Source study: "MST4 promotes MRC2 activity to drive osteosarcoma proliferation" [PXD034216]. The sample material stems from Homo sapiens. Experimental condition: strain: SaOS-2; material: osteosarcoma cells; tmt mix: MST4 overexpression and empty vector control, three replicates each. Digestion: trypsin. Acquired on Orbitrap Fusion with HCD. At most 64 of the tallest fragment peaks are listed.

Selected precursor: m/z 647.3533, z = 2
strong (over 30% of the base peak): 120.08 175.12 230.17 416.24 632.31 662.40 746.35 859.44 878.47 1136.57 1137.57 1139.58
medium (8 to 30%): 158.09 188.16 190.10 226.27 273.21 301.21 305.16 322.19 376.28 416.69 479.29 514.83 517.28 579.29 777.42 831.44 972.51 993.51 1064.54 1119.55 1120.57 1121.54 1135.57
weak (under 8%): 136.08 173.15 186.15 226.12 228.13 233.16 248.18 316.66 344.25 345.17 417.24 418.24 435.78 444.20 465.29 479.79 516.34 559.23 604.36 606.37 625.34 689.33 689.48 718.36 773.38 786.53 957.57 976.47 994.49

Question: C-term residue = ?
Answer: Arginine, written R.

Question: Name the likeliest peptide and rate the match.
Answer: (tmt)-ADTDGGLIFR
Confidence in the match: 99%
Competing matches: nothing close

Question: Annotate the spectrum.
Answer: y(1) 175.12, y(2) 322.19, y(6) 662.40, y(7) 777.42, y(8) 878.47, y(9) 993.51, b(1) 301.21, b(2) 416.24, b(3) 517.28, b(4) 632.31, b(5) 689.33, b(6) 746.35, b(7) 859.44, b(8) 972.51, y(1)-NH3 158.09, y(2)-NH3 305.16, y(3)-NH3 418.24, y(9)-NH3 976.47, a(1) 273.21, a(6) 718.36, a(7) 831.44, int. GGL 228.13, Imm-F 120.08, intact tag 230.17

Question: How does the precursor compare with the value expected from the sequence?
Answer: A theoretical m/z of 647.3537 puts the error at -0.5 ppm.

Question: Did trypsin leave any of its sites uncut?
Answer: No, none.

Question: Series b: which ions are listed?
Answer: b1, b2, b3, b4, b5, b6, b7 and b8.